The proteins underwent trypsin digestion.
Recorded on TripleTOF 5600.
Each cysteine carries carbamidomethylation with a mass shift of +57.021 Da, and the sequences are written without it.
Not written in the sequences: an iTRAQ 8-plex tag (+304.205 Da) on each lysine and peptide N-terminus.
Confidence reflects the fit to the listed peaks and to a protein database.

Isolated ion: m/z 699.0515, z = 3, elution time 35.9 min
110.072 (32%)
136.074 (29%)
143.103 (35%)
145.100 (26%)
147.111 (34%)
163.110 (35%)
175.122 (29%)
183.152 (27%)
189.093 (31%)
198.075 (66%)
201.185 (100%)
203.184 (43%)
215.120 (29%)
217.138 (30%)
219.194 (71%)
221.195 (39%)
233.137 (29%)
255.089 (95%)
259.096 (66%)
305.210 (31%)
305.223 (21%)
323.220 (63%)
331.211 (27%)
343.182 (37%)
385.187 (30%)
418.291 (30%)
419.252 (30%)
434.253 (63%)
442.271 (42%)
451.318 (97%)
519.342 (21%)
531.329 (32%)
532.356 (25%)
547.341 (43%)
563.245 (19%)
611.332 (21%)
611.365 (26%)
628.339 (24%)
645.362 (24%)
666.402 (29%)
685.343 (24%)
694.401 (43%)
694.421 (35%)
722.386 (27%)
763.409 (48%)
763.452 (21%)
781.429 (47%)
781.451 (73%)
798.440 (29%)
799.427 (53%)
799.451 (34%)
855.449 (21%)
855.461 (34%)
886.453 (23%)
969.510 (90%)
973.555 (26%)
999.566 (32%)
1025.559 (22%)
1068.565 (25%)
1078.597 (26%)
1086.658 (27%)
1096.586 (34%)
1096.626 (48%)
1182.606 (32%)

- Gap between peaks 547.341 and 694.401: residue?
  For a gap of 147.060, the match is phenylalanine (F), with residue mass 147.068.

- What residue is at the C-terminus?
  The residue is lysine (K).

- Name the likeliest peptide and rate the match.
  ELFSPFGTITSCK
Conf.: 99%

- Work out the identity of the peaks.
  intact tag (305.210), b1 (434.253), y1 (451.318), a2 (519.342), b2 (547.341), a3 (666.402), b3 (694.401), b4 (781.429), y4 (799.427), b6 (1025.559)

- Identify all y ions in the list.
  y1 and y4.

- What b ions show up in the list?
  b1, b2, b3, b4 and b6.

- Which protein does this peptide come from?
  Polyadenylate-binding protein (Ahy_B10g103251, A0A444X3D0), residues 331 to 343.

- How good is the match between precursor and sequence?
  Error in ppm: +2.2 (calculated m/z 699.0500).